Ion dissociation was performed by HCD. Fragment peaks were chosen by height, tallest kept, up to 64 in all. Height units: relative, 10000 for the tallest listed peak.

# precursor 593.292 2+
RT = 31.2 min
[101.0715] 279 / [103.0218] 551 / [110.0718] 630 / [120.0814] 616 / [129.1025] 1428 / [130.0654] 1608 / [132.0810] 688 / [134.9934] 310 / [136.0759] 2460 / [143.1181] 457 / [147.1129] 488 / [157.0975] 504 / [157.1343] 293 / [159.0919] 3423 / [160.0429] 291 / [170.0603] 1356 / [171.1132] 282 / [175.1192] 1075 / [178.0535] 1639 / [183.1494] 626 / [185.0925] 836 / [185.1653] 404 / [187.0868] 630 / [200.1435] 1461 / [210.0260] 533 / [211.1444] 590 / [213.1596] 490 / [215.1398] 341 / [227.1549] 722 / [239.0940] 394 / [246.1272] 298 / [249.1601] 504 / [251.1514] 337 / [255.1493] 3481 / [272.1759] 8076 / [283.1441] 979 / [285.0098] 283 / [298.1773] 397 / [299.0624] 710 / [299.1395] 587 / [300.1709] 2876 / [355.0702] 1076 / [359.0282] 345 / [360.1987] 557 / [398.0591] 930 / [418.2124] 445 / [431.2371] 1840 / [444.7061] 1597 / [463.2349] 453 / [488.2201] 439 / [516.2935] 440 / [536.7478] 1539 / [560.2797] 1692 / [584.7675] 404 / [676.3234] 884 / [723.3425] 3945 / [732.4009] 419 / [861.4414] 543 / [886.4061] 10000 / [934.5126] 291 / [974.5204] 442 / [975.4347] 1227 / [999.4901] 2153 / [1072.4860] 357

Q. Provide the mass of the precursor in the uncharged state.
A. Computed: 1184.569 Da. Method: (m/z − 1.00728) × 2.

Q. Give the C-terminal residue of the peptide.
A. R (arginine).

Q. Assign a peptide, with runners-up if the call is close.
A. WLYYEAGQR
Estimated probability: 0.99
Not ruled out: none in contention

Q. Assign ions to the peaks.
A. 101.0715: immonium Q; 136.0759: immonium Y; 159.0919: immonium W; 175.1192: y1; 272.1759: a2; 300.1709: b2; 360.1987: y3; 431.2371: y4; 463.2349: b3; 560.2797: y5; 723.3425: y6; 886.4061: y7; 999.4901: y8

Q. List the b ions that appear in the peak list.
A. b2 and b3.